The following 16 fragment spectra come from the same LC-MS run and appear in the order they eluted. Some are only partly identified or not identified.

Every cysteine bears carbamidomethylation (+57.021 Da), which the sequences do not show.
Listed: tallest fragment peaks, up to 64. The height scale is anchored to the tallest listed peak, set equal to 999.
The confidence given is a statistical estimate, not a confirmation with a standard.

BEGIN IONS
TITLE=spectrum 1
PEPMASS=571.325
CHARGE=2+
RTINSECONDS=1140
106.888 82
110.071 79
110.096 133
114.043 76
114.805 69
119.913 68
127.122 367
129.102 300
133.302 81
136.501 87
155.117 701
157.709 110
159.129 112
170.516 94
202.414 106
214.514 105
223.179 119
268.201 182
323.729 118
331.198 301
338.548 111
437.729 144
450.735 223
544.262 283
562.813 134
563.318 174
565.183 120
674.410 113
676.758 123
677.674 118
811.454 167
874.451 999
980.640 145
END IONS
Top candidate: [Delta:H(2)C(2)]-KLPTAHHPSK - very low, 30%
Peak annotations: y3 = 331.198; y8 = 874.451; y8 2+ = 437.729; b1 = 155.117; b2 = 268.201; b7 = 811.454; y1-H2O = 129.102; a1 = 127.122; parent-NH3 2+ = 562.813; PTAHH internal = 544.262; imm(H) = 110.071; parent-NH3 2+ iso1 = 563.318

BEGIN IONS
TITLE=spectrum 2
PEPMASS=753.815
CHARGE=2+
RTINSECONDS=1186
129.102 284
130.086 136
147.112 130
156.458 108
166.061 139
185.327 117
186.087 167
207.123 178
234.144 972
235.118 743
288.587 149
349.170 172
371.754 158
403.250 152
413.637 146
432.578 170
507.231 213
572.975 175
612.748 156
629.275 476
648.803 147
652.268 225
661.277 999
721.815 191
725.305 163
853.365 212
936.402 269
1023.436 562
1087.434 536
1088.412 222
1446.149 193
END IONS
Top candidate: ANPHSM[Oxidation]GAW[Dioxidation]SADSK - fairly high, 85%
Molecular formula: C61H91N19O24S; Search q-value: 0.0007; Protein match: Isocitrate dehydrogenase [NADP] (Fjoh_2181, A5FHV4); Species: Flavobacterium johnsoniae
Peak annotations: y1 = 147.112; y2 = 234.144; y3 = 349.170; y6 = 725.305; y8 = 853.365; y11 2+ = 612.748; y12 2+ = 661.277; b2 = 186.087; b5 = 507.231; y1-H2O = 129.102; y1-NH3 = 130.086; y9-CH4SO = 936.402; y10-CH4SO = 1023.436; y12-CH4SO 2+ = 629.275; y12-H2O 2+ = 652.268; parent-CH4SO 2+ = 721.815; PH-CO internal = 207.123; PH internal = 235.118

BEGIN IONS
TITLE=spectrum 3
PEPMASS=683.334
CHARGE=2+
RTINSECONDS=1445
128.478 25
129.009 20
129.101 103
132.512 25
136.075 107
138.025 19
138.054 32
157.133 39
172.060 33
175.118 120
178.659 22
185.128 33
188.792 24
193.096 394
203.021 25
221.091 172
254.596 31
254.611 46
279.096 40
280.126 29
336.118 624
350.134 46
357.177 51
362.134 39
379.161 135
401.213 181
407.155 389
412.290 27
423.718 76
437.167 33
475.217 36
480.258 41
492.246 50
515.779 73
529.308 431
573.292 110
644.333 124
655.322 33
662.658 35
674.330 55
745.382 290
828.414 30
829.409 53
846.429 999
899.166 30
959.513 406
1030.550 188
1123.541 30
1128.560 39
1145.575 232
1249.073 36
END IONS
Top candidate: GYDAITTDKPER - high, 99%
Molecular formula: C58H92N16O22; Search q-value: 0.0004; Protein match: Large ribosomal subunit protein uL2 (rplB, A5FMZ7); Species: Flavobacterium johnsoniae; Termini: one end was not made by the enzyme
Peak annotations: y1 = 175.118; y3 = 401.213; y4 = 529.308; y5 = 644.333; y6 = 745.382; y7 = 846.429; y7 2+ = 423.718; y8 = 959.513; y8 2+ = 480.258; y9 = 1030.550; y9 2+ = 515.779; y10 = 1145.575; y10 2+ = 573.292; b2 = 221.091; b3 = 336.118; b4 = 407.155; y7-H2O = 828.414; y7-NH3 = 829.409; a2 = 193.096; a4 = 379.161; parent-H2O 2+ = 674.330; AI-CO internal = 157.133; AI internal = 185.128; YD internal = 279.096; YDA internal = 350.134; imm(Y) = 136.075

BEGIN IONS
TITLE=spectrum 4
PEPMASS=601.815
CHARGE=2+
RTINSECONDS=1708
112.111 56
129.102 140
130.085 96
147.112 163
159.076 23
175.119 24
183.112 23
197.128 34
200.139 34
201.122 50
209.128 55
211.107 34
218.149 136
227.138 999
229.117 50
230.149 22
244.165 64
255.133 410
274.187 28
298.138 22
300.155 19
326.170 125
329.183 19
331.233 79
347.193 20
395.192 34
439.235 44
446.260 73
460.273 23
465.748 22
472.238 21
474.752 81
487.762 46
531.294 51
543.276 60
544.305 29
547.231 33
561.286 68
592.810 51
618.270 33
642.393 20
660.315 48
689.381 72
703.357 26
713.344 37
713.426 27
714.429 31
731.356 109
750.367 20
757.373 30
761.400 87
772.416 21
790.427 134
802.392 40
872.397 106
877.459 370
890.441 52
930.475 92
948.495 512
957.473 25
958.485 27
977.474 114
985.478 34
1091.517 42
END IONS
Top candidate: [Delta:H(2)C(2)]-DLASTKDDLAK - fairly high, 85%
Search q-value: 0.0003; Protein match: OmpA/MotB domain protein (Fjoh_0831, A5FLP9); Species: Flavobacterium johnsoniae
Peak annotations: y1 = 147.112; y2 = 218.149; y3 = 331.233; y4 = 446.260; y5 = 561.286; y6 = 689.381; y7 = 790.427; y8 = 877.459; y8 2+ = 439.235; y9 = 948.495; y9 2+ = 474.752; y10 2+ = 531.294; b2 = 255.133; b3 = 326.170; b7 = 757.373; b8 = 872.397; b9 = 985.478; y1-H2O = 129.102; y1-NH3 = 130.085; y2-H2O = 200.139; y2-NH3 = 201.122; y5-H2O = 543.276; y7-H2O = 772.416; y9-H2O 2+ = 465.748; b4-H2O = 395.192; a2 = 227.138; parent-H2O 2+ = 592.810; AS internal = 159.076; DL internal = 229.117; TK internal = 230.149; DLA internal = 300.155; KDDL internal = 472.238

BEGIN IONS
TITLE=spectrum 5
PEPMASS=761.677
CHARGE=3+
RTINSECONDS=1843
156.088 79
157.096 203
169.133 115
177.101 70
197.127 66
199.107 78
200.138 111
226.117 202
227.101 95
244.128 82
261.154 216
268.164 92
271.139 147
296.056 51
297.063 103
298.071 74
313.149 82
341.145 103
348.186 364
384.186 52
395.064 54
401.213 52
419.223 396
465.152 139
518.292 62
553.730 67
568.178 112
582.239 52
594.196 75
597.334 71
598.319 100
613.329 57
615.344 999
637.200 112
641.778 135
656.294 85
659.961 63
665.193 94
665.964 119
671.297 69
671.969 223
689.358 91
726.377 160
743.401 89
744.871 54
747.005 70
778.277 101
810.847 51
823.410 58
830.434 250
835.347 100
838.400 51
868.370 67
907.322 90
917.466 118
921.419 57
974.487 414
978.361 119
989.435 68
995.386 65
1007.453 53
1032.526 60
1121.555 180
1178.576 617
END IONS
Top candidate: GVNPENLEAKGFGSSQPVASNK + an iron(III) ion in place of three protons (+52.911 Da) (site open) - fairly high, 90%
Protein match: OmpA/MotB domain protein (Fjoh_0697, A5FM39); Species: Flavobacterium johnsoniae
Peak annotations: y2 = 261.154; y3 = 348.186; y4 = 419.223; y5 = 518.292; y6 = 615.344; y7 = 743.401; y8 = 830.434; y9 = 917.466; y10 = 974.487; y11 = 1121.555; y12 = 1178.576; y14 2+ = 689.358; b2 = 157.096; b3 = 271.139; y2-NH3 = 244.128; y4-H2O = 401.213; y6-H2O = 597.334; y6-NH3 = 598.319; y7-NH3 = 726.377; y15-H2O 2+ = 744.871; PV-CO internal = 169.133; PV internal = 197.127; AK internal = 200.138; QP internal = 226.117; PVA internal = 268.164; SQP internal = 313.149

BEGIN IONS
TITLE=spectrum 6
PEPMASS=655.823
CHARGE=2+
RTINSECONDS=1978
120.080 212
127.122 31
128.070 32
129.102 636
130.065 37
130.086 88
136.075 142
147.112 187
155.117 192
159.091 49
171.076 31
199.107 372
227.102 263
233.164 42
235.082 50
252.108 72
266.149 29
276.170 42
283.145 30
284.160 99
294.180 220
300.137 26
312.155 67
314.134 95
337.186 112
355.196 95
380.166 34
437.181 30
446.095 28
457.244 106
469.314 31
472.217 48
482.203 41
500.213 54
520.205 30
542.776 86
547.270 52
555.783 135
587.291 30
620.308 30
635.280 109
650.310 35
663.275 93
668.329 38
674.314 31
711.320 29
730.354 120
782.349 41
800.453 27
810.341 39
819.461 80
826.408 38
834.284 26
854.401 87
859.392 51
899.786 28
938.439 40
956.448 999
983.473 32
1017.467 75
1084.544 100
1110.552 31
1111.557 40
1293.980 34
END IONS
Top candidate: [Delta:H(2)C(2)]-AEKPESWYFK - medium, 70%
Peak annotations: y1 = 147.112; y2 = 294.180; y3 = 457.244; y5 = 730.354; y6 = 859.392; y7 = 956.448; y8 = 1084.544; y8 2+ = 542.776; b2 = 227.102; b3 = 355.196; b6 = 668.329; b7 = 854.401; b8 = 1017.467; y1-H2O = 129.102; y1-NH3 = 130.086; y2-H2O = 276.170; y7-H2O = 938.439; b3-H2O = 337.186; b6-H2O = 650.310; a2 = 199.107; a7 = 826.408; PES internal = 314.134; SWY internal = 437.181; PESW internal = 500.213; PESWY internal = 663.275; PESWYF internal = 810.341; imm(F) = 120.080; imm(Y) = 136.075; imm(W) = 159.091

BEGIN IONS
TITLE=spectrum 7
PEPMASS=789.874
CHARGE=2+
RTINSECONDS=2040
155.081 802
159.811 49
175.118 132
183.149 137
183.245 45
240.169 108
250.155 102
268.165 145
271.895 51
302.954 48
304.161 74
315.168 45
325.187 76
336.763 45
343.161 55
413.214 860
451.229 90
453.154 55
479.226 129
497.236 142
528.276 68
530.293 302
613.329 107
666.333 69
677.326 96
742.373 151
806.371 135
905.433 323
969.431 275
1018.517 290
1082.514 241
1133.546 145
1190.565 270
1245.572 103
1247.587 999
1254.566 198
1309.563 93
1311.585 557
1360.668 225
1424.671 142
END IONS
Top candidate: GPIGGDLYEM[Oxidation]P[Oxidation]LER - medium, 75%
Peak annotations: y1 = 175.118; y2 = 304.161; y4 = 530.293; y5 = 677.326; y6 = 806.371; y7 = 969.431; y8 = 1082.514; y10 = 1254.566; y11 = 1311.585; y12 = 1424.671; b2 = 155.081; b3 = 268.165; b4 = 325.187; b6 = 497.236; y5-CH4SO = 613.329; y6-CH4SO = 742.373; y7-CH4SO = 905.433; y8-CH4SO = 1018.517; y9-CH4SO = 1133.546; y10-CH4SO = 1190.565; y11-CH4SO = 1247.587; y12-CH4SO = 1360.668; b3-H2O = 250.155; b6-H2O = 479.226; a3 = 240.169; IGGD internal = 343.161

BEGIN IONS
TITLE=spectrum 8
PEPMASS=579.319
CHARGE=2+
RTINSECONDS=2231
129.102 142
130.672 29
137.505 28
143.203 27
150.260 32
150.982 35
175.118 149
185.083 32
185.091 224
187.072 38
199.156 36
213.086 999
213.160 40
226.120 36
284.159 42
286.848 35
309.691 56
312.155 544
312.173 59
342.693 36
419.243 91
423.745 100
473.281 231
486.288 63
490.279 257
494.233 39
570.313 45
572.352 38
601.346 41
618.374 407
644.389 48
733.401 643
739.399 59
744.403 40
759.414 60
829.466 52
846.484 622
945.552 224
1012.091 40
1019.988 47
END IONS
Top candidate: [Delta:H(2)C(2)]-ADVLDKALMR - fairly high, 85%
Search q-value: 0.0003; Protein match: ATP-dependent zinc metalloprotease FtsH (ftsH, A5FGN4); Species: Flavobacterium johnsoniae
Peak annotations: y1 = 175.118; y3 = 419.243; y4 = 490.279; y5 = 618.374; y5 2+ = 309.691; y6 = 733.401; y7 = 846.484; y7 2+ = 423.745; y8 = 945.552; y8 2+ = 473.281; b2 = 213.086; b3 = 312.155; b7 = 739.399; y5-NH3 = 601.346; y7-NH3 = 829.466; a2 = 185.091; a3 = 284.159; parent-H2O 2+ = 570.313; VL internal = 213.160

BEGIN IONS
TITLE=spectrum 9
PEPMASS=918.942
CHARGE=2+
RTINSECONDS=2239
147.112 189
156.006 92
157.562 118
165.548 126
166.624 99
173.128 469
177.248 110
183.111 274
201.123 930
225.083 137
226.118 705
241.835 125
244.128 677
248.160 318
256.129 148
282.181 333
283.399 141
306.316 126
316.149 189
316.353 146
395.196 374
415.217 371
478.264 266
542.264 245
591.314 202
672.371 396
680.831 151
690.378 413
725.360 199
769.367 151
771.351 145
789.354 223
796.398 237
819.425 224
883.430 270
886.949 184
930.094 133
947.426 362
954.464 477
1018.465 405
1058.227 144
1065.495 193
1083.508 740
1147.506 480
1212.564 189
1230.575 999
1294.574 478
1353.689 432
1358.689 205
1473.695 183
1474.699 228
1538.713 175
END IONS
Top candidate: VTVDKFEASAGW[Trp->Kynurenin]FM[Oxidation]TK - fairly high, 85%
Molecular formula: C83H125N19O26S; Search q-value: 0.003; Protein match: Porin (Fjoh_1779, A5FJ03); Species: Flavobacterium johnsoniae
Peak annotations: y1 = 147.112; y2 = 248.160; y3 = 395.196; y4 = 542.264; y6 = 789.354; y8 = 947.426; y9 = 1018.465; y10 = 1147.506; y11 = 1294.574; b2 = 201.123; b4 = 415.217; b6 = 690.378; b7 = 819.425; y4-CH4SO = 478.264; y6-CH4SO = 725.360; y6-H2O = 771.351; y7-CH4SO = 796.398; y8-CH4SO = 883.430; y9-CH4SO = 954.464; y10-CH4SO = 1083.508; y11-CH4SO = 1230.575; y13-CH4SO = 1473.695; b2-H2O = 183.111; b3-H2O = 282.181; b6-H2O = 672.371; a2 = 173.128; parent-CH4SO 2+ = 886.949; DK internal = 244.128; TVD internal = 316.149; y13-CH4SO iso1 = 1474.699

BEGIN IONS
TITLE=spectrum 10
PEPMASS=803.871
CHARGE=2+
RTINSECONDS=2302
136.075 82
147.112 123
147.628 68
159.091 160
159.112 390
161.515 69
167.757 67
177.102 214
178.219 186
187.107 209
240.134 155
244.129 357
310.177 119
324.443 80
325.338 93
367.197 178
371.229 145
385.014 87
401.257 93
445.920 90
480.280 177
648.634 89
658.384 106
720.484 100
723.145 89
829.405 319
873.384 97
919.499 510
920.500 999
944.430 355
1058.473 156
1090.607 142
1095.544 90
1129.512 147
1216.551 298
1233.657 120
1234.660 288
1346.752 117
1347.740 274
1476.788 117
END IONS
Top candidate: SVGFSANN[Deamidated]GEYLGYK - high, 98%
Molecular formula: C72H103N17O25; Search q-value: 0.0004; Protein match: DUF218 domain-containing protein (Fjoh_0430, A5FMV0); Species: Flavobacterium johnsoniae
Peak annotations: y1 = 147.112; y2 = 310.177; y3 = 367.197; y4 = 480.280; y7 = 829.405; y8 = 944.430; y9 = 1058.473; y10 = 1129.512; y11 = 1216.551; b2 = 187.107; b3 = 244.129; a2 = 159.112; imm(Y) = 136.075

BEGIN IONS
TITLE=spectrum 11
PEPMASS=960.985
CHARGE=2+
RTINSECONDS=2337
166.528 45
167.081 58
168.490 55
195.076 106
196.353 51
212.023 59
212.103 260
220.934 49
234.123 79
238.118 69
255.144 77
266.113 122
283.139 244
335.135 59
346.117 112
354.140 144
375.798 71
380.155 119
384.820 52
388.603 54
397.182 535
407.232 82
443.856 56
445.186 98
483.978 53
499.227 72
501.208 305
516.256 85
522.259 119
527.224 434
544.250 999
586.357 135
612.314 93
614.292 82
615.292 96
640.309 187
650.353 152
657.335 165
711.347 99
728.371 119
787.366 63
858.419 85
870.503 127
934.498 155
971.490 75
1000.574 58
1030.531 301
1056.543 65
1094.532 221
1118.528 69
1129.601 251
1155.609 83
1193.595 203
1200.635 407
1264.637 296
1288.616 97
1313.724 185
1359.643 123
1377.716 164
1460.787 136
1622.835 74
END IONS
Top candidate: [Delta:H(2)C(2)]-QGANFLAVCGQVKDM[Oxidation]LK - fairly high, 90%
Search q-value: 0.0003; Protein match: Elongation factor G (fusA, A5FMY3); Species: Flavobacterium johnsoniae
Peak annotations: y3 = 407.232; y4 = 522.259; y5 = 650.353; y8 = 934.498; y9 = 1094.532; y10 = 1193.595; y11 = 1264.637; y12 = 1377.716; b2 = 212.103; b3 = 283.139; b4 = 397.182; b5 = 544.250; b6 = 657.335; b7 = 728.371; y5-CH4SO = 586.357; y8-CH4SO = 870.503; y9-CH4SO = 1030.531; y10-CH4SO = 1129.601; y11-CH4SO = 1200.635; y12-CH4SO = 1313.724; y13-CH4SO = 1460.787; b2-NH3 = 195.076; b3-NH3 = 266.113; b4-NH3 = 380.155; b5-NH3 = 527.224; b6-NH3 = 640.309; b7-NH3 = 711.347; a3 = 255.144; a5 = 516.256; CGQ internal = 346.117; VCGQ internal = 445.186

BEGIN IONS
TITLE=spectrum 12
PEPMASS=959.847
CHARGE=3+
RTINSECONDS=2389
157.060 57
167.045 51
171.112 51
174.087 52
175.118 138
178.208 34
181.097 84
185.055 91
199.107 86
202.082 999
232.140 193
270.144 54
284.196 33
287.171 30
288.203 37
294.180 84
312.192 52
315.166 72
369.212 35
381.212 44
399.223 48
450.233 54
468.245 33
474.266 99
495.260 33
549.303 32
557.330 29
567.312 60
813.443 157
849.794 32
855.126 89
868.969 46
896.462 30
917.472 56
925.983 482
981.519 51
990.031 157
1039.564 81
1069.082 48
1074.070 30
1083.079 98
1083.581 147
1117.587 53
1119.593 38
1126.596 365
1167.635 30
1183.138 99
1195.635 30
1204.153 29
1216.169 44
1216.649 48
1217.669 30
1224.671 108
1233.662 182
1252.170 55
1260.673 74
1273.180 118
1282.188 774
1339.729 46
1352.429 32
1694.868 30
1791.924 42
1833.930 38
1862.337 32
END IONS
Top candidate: SNIPTISSVKP[Oxidation]YTPLELEGRDLYIR - very low, 20%; or SNIPTISSVKPYTP[Oxidation]LELEGRDLYIR - very low, 20%
Peak annotations, assuming the first: y1 = 175.118; y2 = 288.203; y15 2+ = 925.983; y16 2+ = 990.031; y17 2+ = 1039.564; y18 2+ = 1083.079; y19 2+ = 1126.596; y20 2+ = 1183.138; y21 2+ = 1233.662; y22 2+ = 1282.188; y22 3+ = 855.126; b2 = 202.082; b3 = 315.166; y9-NH3 = 1117.587; y15-NH3 = 1833.930; y15-NH3 2+ = 917.472; y16-NH3 2+ = 981.519; y18-H2O 2+ = 1074.070; y22-H2O 2+ = 1273.180; b2-NH3 = 185.055; a2 = 174.087; a3 = 287.171; PT-CO internal = 171.112; PT-H2O internal = 181.097; PT internal = 199.107; IPT-H2O internal = 294.180; IPT internal = 312.192; PTIS internal = 399.223; y18 2+ iso1 = 1083.581

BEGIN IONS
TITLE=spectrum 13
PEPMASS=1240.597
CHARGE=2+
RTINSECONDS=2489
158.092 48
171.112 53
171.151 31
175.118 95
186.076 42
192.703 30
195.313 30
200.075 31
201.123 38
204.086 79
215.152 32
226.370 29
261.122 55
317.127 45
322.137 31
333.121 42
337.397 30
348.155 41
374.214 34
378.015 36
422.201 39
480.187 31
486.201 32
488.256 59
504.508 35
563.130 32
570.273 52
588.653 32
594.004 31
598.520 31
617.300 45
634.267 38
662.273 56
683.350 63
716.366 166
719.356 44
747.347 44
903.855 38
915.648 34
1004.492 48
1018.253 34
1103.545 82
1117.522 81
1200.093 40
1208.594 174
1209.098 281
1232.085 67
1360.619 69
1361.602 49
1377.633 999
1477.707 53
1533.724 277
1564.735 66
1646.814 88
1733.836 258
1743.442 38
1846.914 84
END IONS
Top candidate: [Acetyl]-KM[Oxidation]NAMISLGVPYSAQDVENAQR - medium, 80%
Peak annotations: y1 = 175.118; y3 = 374.214; y4 = 488.256; y5 = 617.300; y6 = 716.366; y10 = 1117.522; y12 = 1377.633; y14 = 1533.724; y15 = 1646.814; y16 = 1733.836; y17 = 1846.914; b1 = 171.112; b5 = 634.267; b6 = 747.347; b9 = 1004.492; b10 = 1103.545; y1-NH3 = 158.092; y12-NH3 = 1360.619; b4-NH3 = 486.201; b5-CH4SO = 570.273; b6-CH4SO = 683.350; a6 = 719.356; parent-CH4SO 2+ = 1208.594; parent-NH3 2+ = 1232.085; IS internal = 201.123; PY internal = 261.122; NAM internal = 317.127; YSA internal = 322.137; M[Oxidation]NA internal = 333.121; PYS internal = 348.155; PYSAQD internal = 662.273; parent-CH4SO 2+ iso1 = 1209.098

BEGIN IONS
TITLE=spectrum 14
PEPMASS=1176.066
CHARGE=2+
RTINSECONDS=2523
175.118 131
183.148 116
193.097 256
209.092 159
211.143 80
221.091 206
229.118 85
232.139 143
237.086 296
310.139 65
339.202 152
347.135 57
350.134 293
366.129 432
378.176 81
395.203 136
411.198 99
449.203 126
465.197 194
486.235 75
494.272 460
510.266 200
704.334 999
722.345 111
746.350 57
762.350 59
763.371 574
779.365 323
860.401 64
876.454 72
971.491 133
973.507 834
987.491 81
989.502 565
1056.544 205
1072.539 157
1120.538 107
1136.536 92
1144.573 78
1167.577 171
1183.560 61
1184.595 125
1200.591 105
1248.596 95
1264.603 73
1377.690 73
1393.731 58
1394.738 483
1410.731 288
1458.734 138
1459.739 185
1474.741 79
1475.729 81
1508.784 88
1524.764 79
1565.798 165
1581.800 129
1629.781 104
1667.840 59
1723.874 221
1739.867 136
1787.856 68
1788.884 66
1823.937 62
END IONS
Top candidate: no confident match

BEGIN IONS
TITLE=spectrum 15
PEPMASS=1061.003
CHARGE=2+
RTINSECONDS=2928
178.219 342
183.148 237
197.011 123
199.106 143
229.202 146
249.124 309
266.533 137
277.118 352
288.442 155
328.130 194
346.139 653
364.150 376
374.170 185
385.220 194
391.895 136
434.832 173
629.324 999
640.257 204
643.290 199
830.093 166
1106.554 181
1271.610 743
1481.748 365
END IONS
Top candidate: [Acetyl]-AYSFEPIPTDDLTPEQQK - low, 40%
Peak annotations: y5 = 629.324; y11 = 1271.610; y13 = 1481.748; b2 = 277.118; b3 = 364.150; b5 = 640.257; y3-H2O = 385.220; b3-H2O = 346.139; a2 = 249.124; PT internal = 199.106; FEP internal = 374.170; PTDDLT internal = 643.290

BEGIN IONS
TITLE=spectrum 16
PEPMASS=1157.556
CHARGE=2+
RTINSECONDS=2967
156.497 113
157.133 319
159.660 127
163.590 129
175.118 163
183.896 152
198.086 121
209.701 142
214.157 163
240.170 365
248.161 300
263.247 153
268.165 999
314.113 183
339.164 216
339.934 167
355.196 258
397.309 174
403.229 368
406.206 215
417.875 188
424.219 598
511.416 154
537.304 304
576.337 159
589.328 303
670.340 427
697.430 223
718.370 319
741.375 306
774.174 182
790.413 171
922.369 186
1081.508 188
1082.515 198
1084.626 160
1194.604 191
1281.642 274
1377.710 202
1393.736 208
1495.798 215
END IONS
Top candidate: [Delta:H(2)C(2)]-IQSSIDAYESLYEAESVNAAK - fairly high, 90%
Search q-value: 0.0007; Protein match: Outer membrane efflux protein (Fjoh_4902, A5FA64); Species: Flavobacterium johnsoniae
Peak annotations: y4 = 403.229; y6 = 589.328; y7 = 718.370; y10 = 1081.508; y11 = 1194.604; b2 = 268.165; b3 = 355.196; b6 = 670.340; b7 = 741.375; b4-H2O = 424.219; b5-H2O = 537.304; a2 = 240.170; y10 iso1 = 1082.515

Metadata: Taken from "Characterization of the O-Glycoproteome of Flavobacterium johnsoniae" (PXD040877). Sampled organism(s): Flavobacterium johnsoniae UW101. The sample: strain: UW101; extract: SDS-PAGE gel bands, trypsin digest. Enzymatic digestion was performed using trypsin. The experiment used Orbitrap Fusion Lumos as its mass spectrometer.